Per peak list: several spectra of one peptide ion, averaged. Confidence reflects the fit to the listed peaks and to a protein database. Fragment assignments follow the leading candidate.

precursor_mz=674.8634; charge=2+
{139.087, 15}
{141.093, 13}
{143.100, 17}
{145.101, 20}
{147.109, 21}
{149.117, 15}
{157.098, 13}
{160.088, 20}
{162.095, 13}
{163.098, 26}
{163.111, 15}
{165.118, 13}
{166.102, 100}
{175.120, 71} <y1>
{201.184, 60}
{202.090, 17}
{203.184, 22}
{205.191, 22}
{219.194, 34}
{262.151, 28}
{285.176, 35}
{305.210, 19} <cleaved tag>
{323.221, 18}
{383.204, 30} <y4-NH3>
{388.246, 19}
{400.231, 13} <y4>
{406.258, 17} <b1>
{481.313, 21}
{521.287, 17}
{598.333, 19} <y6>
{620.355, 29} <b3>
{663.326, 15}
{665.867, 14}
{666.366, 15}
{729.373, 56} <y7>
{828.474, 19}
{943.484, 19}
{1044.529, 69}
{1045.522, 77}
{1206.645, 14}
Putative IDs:
1. [+304.2054]-TVDMPTPGAR: very high
Mods: an iTRAQ 8-plex tag on the N-terminus
Formula: C50[13C]7H97N16[15N]O18S
Backbone bonds with an ion: 5 of 9
Order taken from the database: V2-D3, P5-T6, P7-A9

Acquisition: The sample derives from Escherichia coli. Precursor fragmentation: HCD.